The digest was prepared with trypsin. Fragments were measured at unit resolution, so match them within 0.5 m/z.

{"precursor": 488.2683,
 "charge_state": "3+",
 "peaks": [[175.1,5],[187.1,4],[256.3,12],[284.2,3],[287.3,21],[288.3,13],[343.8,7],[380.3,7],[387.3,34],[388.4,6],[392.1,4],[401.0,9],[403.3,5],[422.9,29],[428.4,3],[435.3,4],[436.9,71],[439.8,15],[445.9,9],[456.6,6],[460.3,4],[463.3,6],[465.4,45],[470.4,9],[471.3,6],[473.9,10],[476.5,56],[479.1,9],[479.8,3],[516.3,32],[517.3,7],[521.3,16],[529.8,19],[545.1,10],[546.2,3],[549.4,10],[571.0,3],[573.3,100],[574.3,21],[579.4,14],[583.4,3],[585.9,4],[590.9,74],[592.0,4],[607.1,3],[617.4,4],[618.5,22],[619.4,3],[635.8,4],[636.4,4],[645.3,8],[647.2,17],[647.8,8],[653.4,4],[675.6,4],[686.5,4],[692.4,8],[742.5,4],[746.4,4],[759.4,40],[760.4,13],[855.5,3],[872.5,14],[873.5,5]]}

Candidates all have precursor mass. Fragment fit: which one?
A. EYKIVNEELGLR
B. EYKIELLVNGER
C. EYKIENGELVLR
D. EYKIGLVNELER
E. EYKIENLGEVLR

E

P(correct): 0.99
Assigned peaks:
  175.1 y1
  287.3 y5(2+)
  343.8 y6(2+)
  387.3 y3
  388.4 y3+i
  401.0 y7(2+)
  436.9 b7-H2O(2+)
  445.9 b7(2+)
  465.4 y8(2+)
  516.3 y4
  529.8 b9-H2O(2+)
  573.3 y5
  574.3 y5+i
  579.4 b10-H2O(2+)
  585.9 y10(2+)
  645.3 b5-H2O or b11(2+)
  686.5 y6
  759.4 b6-H2O
  760.4 b6-H2O+i
  872.5 b7-H2O